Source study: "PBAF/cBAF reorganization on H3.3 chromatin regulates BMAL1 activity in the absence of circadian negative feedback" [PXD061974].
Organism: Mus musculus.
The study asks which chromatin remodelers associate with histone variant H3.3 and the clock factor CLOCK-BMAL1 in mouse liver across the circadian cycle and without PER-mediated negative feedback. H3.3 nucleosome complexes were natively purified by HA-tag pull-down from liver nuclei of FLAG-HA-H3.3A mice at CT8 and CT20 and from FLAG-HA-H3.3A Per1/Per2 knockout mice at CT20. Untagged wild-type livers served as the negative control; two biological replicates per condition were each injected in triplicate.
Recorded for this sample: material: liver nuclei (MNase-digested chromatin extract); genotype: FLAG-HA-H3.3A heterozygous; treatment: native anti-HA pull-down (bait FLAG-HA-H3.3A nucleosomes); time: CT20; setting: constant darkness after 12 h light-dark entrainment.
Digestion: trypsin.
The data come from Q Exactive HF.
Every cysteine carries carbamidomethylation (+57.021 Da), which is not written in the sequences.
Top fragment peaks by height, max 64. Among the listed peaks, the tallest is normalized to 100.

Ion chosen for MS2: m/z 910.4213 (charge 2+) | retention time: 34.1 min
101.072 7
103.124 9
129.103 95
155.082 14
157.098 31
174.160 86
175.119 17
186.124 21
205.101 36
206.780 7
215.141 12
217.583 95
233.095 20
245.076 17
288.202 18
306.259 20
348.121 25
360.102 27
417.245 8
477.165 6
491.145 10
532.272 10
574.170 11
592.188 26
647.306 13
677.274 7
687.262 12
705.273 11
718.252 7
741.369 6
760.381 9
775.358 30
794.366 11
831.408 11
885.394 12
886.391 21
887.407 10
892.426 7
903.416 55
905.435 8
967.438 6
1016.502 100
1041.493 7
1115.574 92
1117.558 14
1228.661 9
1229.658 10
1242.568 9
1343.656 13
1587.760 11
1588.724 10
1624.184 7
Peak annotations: 175.119 -> y1 +R; 288.202 -> y2 +I; 417.245 -> y3 +E; 532.272 -> y4 +D; 647.306 -> y5 +D; 775.358 -> y6 +Q; 903.416 -> y7 +Q; 1016.502 -> y8 +I; 1115.574 -> y9 +V; 1228.661 -> y10 +I; 1343.656 -> y11 +D; 1587.760 -> y13 +DE; 794.366 -> y13 2+; 233.095 -> b2 +TM; 348.121 -> b3 +D; 477.165 -> b4 +E; 592.188 -> b5 +D; 705.273 -> b6 +I; 885.394 -> y7-H2O; 886.391 -> y7-NH3; 574.170 -> b5-H2O; 687.262 -> b6-H2O; 205.101 -> a2; 245.076 -> internal DE; 360.102 -> internal DED; 491.145 -> internal MDED; 101.072 -> Imm-Q; 1229.658 -> y10 iso1
Hits: {"TMDEDIVIQQDDEIR": "99%"}
Mods: none
Formula: C74H122N20O31S
Precursor error: -1.4 ppm
Explained intensity: 56%
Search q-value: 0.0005
Protein match: DNA-directed RNA polymerase II subunit RPB7 (Polr2g, P62488)
Protein positions: 130-144
Order taken from the database: T1-M2